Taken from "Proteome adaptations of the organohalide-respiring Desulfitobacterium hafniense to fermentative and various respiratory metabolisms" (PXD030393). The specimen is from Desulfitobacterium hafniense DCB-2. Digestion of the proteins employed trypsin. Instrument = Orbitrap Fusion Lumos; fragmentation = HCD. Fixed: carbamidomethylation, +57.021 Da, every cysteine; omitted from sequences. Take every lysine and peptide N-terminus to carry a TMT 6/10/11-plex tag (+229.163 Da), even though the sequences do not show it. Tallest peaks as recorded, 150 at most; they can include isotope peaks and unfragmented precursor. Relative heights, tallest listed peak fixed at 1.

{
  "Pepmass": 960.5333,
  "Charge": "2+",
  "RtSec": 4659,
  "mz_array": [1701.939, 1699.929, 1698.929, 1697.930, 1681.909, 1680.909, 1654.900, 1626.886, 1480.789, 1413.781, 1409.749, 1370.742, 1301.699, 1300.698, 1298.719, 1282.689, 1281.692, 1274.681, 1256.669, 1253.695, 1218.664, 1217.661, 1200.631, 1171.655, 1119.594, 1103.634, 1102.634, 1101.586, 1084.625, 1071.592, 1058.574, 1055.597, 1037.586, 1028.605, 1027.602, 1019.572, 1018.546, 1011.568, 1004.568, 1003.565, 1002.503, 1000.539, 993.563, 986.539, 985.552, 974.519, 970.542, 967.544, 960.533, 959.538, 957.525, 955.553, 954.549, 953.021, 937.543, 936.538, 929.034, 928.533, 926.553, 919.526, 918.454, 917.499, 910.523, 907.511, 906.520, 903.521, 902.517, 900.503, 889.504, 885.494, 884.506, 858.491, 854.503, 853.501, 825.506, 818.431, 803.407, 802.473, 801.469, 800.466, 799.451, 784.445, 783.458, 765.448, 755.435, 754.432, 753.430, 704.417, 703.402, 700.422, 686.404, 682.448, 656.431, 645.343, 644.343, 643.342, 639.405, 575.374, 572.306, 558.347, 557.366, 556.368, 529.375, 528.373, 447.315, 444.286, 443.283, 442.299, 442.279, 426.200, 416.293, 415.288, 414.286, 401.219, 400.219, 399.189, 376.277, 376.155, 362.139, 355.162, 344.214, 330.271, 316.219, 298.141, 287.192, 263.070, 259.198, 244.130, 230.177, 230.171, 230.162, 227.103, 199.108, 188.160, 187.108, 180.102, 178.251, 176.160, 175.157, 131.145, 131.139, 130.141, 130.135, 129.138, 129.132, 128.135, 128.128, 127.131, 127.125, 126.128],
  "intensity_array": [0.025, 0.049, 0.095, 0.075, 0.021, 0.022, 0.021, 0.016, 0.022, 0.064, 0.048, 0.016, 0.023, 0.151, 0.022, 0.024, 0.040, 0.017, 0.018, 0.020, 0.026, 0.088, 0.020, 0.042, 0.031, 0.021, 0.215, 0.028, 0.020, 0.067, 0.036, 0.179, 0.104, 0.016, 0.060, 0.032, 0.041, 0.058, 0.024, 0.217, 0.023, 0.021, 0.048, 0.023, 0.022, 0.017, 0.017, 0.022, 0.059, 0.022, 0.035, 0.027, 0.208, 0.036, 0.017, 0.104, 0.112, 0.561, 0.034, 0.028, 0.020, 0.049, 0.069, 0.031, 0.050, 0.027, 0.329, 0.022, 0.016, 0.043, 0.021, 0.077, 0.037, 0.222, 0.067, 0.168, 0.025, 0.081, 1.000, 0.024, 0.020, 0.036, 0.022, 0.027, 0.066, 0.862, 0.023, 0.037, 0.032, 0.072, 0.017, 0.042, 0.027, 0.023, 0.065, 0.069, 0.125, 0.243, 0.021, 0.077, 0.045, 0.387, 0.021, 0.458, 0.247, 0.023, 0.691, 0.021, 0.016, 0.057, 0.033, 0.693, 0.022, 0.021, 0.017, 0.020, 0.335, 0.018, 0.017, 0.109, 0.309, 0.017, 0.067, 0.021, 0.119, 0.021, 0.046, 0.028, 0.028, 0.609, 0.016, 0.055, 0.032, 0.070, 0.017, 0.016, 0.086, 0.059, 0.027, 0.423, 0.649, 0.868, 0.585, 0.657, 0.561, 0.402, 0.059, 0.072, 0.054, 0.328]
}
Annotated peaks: 376.277 = y1 +K, 447.315 = y2 +A, 575.374 = y3 +Q, 704.417 = y4 +E, 801.469 = y5 +P, 902.517 = y6 +T, 1003.565 = y7 +T, 1102.634 = y8 +V, 1217.661 = y9 +D, 287.192 = b1 +G, 344.214 = b2 +G, 443.283 = b3 +V, 556.368 = b4 +I, 703.402 = b5 +M[Oxidation], 818.431 = b6 +D, 917.499 = b7 +V, 1018.546 = b8 +T, 1119.594 = b9 +T, 557.366 = y3-H2O, 558.347 = y3-NH3, 686.404 = y4-H2O, 783.458 = y5-H2O, 784.445 = y5-NH3, 884.506 = y6-H2O, 885.494 = y6-NH3, 985.552 = y7-H2O, 986.539 = y7-NH3, 1084.625 = y8-H2O, 1200.631 = y9-NH3, 1300.698 = y10-CH4SO, 1413.781 = y11-CH4SO, 639.405 = b5-CH4SO, 754.432 = b6-CH4SO, 853.501 = b7-CH4SO, 954.549 = b8-CH4SO, 1000.539 = b8-H2O, 1055.597 = b9-CH4SO, 1101.586 = b9-H2O, 1281.692 = b11-CH4SO, 1409.749 = b12-CH4SO, 1480.789 = b13-CH4SO, 259.198 = a1, 316.219 = a2, 415.288 = a3, 528.373 = a4, 889.504 = a7, 928.533 = precursor-CH4SO²⁺, 960.533 = precursor²⁺, 199.108 = int TP, 227.103 = int PE, 263.070 = int M[Oxidation]D, 355.162 = int PEQ, 362.139 = int M[Oxidation]DV, 376.155 = int IM[Oxidation]D, 426.200 = int PEQA, 230.171 = tag ion, 126.128 = reporter, 127.125 = reporter, 127.131 = reporter, 128.128 = reporter, 128.135 = reporter, 129.132 = reporter, 129.138 = reporter, 130.135 = reporter, 130.141 = reporter, 131.139 = reporter, 131.145 = reporter, 416.293 = a3 isotope, 444.286 = b3 isotope, 529.375 = a4 isotope, 755.435 = b6-CH4SO isotope, 802.473 = y5 isotope, 854.503 = b7-CH4SO isotope, 903.521 = y6 isotope, 929.034 = precursor-CH4SO²⁺ isotope, 955.553 = b8-CH4SO isotope, 1004.568 = y7 isotope, 1103.634 = y8 isotope, 1218.664 = y9 isotope, 1282.689 = b11-CH4SO isotope, 1301.699 = y10-CH4SO isotope
Proposed peptides:
1. GGVIM[Oxidation]DVTTPEQAK - 0.99
PTMs: oxidation on M5; Monoisotopic mass: 1919.0440 Da; Explained intensity: 86%; Bond coverage: 13 of 13; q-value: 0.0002; Source protein: Pyridoxal 5'-phosphate synthase subunit PdxS (pdxS, B8FZR3); Protein positions: 18-31; Observed mass: 1919.052 Da; Order taken from the database: none